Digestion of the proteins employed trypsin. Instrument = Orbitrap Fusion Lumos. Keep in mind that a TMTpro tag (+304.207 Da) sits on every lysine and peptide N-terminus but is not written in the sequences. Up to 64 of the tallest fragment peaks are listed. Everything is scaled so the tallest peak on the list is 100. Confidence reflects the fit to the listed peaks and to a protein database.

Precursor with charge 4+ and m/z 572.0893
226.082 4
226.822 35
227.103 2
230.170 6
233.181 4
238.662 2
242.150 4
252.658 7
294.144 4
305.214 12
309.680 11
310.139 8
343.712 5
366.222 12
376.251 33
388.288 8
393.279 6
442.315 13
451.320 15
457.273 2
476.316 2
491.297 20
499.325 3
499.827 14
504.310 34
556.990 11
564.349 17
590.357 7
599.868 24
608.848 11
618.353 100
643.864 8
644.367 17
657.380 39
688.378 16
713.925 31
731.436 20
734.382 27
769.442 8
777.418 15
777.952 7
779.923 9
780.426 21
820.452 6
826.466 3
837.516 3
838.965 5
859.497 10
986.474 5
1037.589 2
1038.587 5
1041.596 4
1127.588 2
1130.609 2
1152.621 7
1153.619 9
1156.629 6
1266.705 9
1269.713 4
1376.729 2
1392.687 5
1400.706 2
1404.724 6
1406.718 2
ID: AQNLQLDAEDKK (confident, 99%)
PTMs: only the fixed ones; Chemical formula: C81[13C]21H172N20[15N]6O31; Precursor mass error: +3.2 ppm; Share of listed intensity explained: 52%; Bond coverage: 11 of 11; Measured neutral mass: 2284.328 Da; Stretches of unproven order: none
Fragment ions:
226.082 4 ?
226.822 35 ?
227.103 2 ?
230.170 6 ?
233.181 4 ?
238.662 2 ?
242.150 4 int(LQ)
252.658 7 ?
294.144 4 ?
305.214 12 cleaved tag
309.680 11 ?
310.139 8 ?
343.712 5 ?
366.222 12 ?
376.251 33 b1
388.288 8 ?
393.279 6 ?
442.315 13 y2²⁺
451.320 15 y1
457.273 2 ?
476.316 2 a2
491.297 20 ?
499.325 3 ?
499.827 14 y3²⁺
504.310 34 b2
556.990 11 ?
564.349 17 y4²⁺
590.357 7 a3
599.868 24 y5²⁺
608.848 11 ?
618.353 100 b3
643.864 8 ?
644.367 17 ?
657.380 39 y6²⁺
688.378 16 ?
713.925 31 y7²⁺
731.436 20 b4
734.382 27 ?
769.442 8 y8-NH3²⁺
777.418 15 ?
777.952 7 y8²⁺
779.923 9 ?
780.426 21 ?
820.452 6 ?
826.466 3 ?
837.516 3 ?
838.965 5 ?
859.497 10 b5
986.474 5 ?
1037.589 2 ?
1038.587 5 ?
1041.596 4 ?
1127.588 2 ?
1130.609 2 ?
1152.621 7 ?
1153.619 9 ?
1156.629 6 ?
1266.705 9 ?
1269.713 4 ?
1376.729 2 ?
1392.687 5 ?
1400.706 2 ?
1404.724 6 ?
1406.718 2 ?